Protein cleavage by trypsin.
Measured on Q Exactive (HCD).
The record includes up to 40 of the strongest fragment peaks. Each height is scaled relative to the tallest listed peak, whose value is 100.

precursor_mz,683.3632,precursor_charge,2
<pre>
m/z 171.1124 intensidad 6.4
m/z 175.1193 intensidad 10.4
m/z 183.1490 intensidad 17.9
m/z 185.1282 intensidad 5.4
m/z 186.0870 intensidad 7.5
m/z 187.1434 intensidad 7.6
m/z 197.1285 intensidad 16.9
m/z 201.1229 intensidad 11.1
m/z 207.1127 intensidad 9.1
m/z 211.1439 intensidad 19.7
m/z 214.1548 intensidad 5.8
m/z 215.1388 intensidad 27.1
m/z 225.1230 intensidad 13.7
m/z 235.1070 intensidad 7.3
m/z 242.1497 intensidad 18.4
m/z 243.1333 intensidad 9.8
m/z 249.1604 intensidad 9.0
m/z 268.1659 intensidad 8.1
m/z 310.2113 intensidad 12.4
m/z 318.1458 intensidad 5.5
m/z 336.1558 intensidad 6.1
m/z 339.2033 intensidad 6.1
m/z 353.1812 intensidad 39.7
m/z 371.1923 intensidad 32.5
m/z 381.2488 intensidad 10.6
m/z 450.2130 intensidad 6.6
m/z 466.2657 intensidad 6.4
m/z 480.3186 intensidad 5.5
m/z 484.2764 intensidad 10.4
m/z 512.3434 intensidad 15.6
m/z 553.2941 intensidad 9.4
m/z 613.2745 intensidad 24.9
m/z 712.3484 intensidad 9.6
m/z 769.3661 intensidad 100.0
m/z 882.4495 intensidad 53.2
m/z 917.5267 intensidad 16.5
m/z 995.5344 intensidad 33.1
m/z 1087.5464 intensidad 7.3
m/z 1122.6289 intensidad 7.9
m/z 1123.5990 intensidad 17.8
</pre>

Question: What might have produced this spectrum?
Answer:
1. EIQLLGVYMGSR (99%)

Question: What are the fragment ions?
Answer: 171.1124 [int. LG]; 175.1193 [y(1)]; 214.1548 [int. IQ-CO]; 215.1388 [a(2)]; 225.1230 [b(2)-H2O]; 242.1497 [int. IQ]; 243.1333 [b(2)]; 353.1812 [b(3)-H2O]; 371.1923 [b(3)]; 450.2130 [y(4)]; 466.2657 [b(4)-H2O]; 484.2764 [b(4)]; 553.2941 [y(10)-H2O 2+]; 613.2745 [y(5)]; 712.3484 [y(6)]; 769.3661 [y(7)]; 882.4495 [y(8)]; 995.5344 [y(9)]; 1087.5464 [b(10)-NH3]; 1123.5990 [y(10)]